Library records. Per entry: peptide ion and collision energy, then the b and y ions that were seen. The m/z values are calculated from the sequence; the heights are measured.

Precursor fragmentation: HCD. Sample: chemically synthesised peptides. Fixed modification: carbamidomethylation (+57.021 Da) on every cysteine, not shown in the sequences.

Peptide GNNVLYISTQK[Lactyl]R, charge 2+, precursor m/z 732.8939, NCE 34
172.072	18	b_2
175.119	9	y_1
286.115	34	b_3
375.235	4	y_2
385.183	19	b_4
498.267	5	b_5
503.294	4	y_3
604.341	11	y_4
661.330	3	b_6
691.373	51	y_5
774.414	1	b_7
804.457	49	y_6
967.521	94	y_7
1080.605	100	y_8
1179.673	9	y_9
1293.716	2	y_10

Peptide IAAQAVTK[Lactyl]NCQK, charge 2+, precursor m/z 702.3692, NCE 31
147.113	14	y_1
185.128	100	b_2
256.166	25	b_3
275.171	10	y_2
384.224	18	b_4
428.250	1	b_8^2
455.261	17	b_5
554.330	4	b_6
574.790	1	y_9^2
655.377	3	b_7
749.361	1	y_5
855.493	1	b_8

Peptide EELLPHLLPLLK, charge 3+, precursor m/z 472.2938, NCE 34
147.113	42	y_1
235.670	4	y_4^2
259.092	5	b_2
260.197	34	y_2
373.281	3	y_3
417.284	100	y_7^2
465.810	90	y_8^2
470.334	68	y_4
522.352	8	y_9^2
583.418	30	y_5
643.416	3	y_11^2
696.502	49	y_6
833.561	21	y_7
930.614	15	y_8

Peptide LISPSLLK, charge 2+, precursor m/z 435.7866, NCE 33
147.113	28	y_1
227.175	34	b_2
260.197	31	y_2
279.186	8	y_5^2
314.207	5	b_3
373.281	14	y_3
411.260	5	b_4
460.313	12	y_4
498.292	13	b_5
557.366	43	y_5
644.398	100	y_6
757.482	18	y_7

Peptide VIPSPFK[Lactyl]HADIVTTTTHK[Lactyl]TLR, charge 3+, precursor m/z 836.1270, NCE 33
175.119	12	y_1
213.160	27	b_2
288.203	4	y_2
363.716	13	y_5^2
389.251	14	y_3
414.240	8	y_6^2
464.764	7	y_7^2
515.288	9	y_8^2
565.812	14	y_9^2
582.806	10	b_10^2
589.367	19	y_4
615.346	5	y_10^2
671.888	6	y_11^2
726.426	40	y_5
729.402	3	y_12^2
764.920	13	y_13^2
827.473	33	y_6
833.450	44	y_14^2
928.521	35	y_7
933.508	25	y_15^2
1007.042	9	y_16^2
1029.569	36	y_8
1055.568	70	y_17^2
1099.084	17	y_18^2
1130.616	81	y_9
1147.611	100	y_19^2
1164.605	11	b_10
1229.685	36	y_10
1342.769	20	y_11
1457.796	27	y_12
1528.833	32	y_13
1665.892	23	y_14
1866.008	3	y_15

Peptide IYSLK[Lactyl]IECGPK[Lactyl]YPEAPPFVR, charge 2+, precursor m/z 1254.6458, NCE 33
175.119	15	y_1
274.187	4	y_2
277.155	14	b_2
364.187	18	b_3
477.271	9	b_4
518.309	8	y_4
615.361	84	y_5
677.387	16	b_5
686.398	36	y_6
790.471	4	b_6
815.441	4	y_7
912.494	100	y_8
1075.557	23	y_9
1275.673	3	y_10
1372.726	35	y_11
1429.747	38	y_12

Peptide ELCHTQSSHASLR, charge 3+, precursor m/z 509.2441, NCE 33
175.119	26	y_1
243.134	21	b_2
292.169	30	y_5^2
375.235	42	y_3
446.272	100	y_4
493.754	40	y_9^2
562.284	26	y_10^2
583.331	19	y_5
670.363	17	y_6
757.395	29	y_7
885.454	23	y_8
986.501	21	y_9

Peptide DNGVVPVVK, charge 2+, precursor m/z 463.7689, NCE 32
147.113	30	y_1
221.655	1	y_4^2
230.077	41	b_2
246.181	33	y_2
271.189	2	y_5^2
287.099	32	b_3
320.723	1	y_6^2
345.250	5	y_3
386.167	7	b_4
442.302	100	y_4
485.235	1	b_5
541.371	97	y_5
640.439	13	y_6
697.461	52	y_7
780.425	1	b_8

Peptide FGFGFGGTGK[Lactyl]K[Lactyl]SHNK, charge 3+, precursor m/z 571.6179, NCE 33
131.081	3	y_2^2
147.113	32	y_1
205.097	100	b_2
261.156	35	y_2
352.166	10	b_3
398.215	28	y_3
409.187	10	b_4
443.243	6	y_6^2
471.754	23	y_7^2
485.247	61	y_4
522.278	14	y_8^2
550.788	26	y_9^2
579.299	94	y_10^2
652.833	44	y_11^2
681.344	87	y_12^2
685.363	58	y_5
754.878	24	y_13^2
783.389	33	y_14^2
885.479	14	y_6
942.500	52	y_7
1043.548	23	y_8
1100.569	25	y_9
1157.591	70	y_10
1361.681	7	y_12

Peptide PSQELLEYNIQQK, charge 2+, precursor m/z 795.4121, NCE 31
147.113	83	y_1
185.092	62	b_2
275.171	42	y_2
313.151	37	b_3
403.230	54	y_3
442.193	100	b_4
516.314	11	y_4
555.277	18	b_5
630.357	38	y_5
668.361	30	b_6
793.420	26	y_6
922.463	33	y_7
960.467	4	b_8
1035.547	48	y_8
1074.510	3	b_9
1148.631	47	y_9
1187.594	6	b_10
1277.674	76	y_10
1315.653	9	b_11
1405.732	22	y_11
1443.711	7	b_12
1492.764	35	y_12

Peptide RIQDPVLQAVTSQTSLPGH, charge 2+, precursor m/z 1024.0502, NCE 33
156.077	60	y_1
213.098	19	y_2
310.151	100	y_3
423.235	7	y_4
510.267	3	y_5
511.293	7	b_9^2
513.278	58	b_4
611.351	5	b_11^2
709.399	7	b_6
822.483	4	b_7
869.478	2	b_16^2
950.542	8	b_8
1021.579	5	b_9
1097.559	2	y_11
1120.647	10	b_10
1221.695	14	b_11
1437.770	3	y_14
1534.822	10	y_15
1624.865	2	b_15
1649.849	6	y_16
1737.949	9	b_16

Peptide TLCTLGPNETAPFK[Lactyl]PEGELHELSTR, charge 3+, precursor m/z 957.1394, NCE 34
175.119	21	y_1
215.139	26	b_2
363.199	6	y_3
476.283	10	y_4
521.270	4	y_9^2
605.325	12	y_5
634.318	13	y_11^2
734.376	5	y_12^2
742.384	12	y_6
855.468	12	y_7
856.436	7	y_14^2
942.479	3	y_16^2
1041.532	17	y_9
1170.575	7	y_10
1267.628	100	y_11
1467.744	9	y_12
1614.812	5	y_13
1711.865	39	y_14

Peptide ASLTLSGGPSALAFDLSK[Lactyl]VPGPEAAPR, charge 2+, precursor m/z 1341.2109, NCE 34
159.076	1	b_2
175.119	3	y_1
272.160	1	b_3
272.172	8	y_2
343.209	3	y_3
373.208	4	b_4
414.246	9	y_4
486.292	1	b_5
573.324	1	b_6
640.341	4	y_6
687.367	1	b_8
697.363	4	y_7
778.409	1	y_14^2
794.416	100	y_8
893.484	18	y_9
942.489	1	b_11
1055.573	1	b_12
1093.600	6	y_10
1180.632	11	y_11
1293.716	9	y_12
1408.743	10	y_13
1555.812	12	y_14
1626.849	14	y_15
1739.933	6	y_16
1810.970	2	y_17
1995.055	3	y_19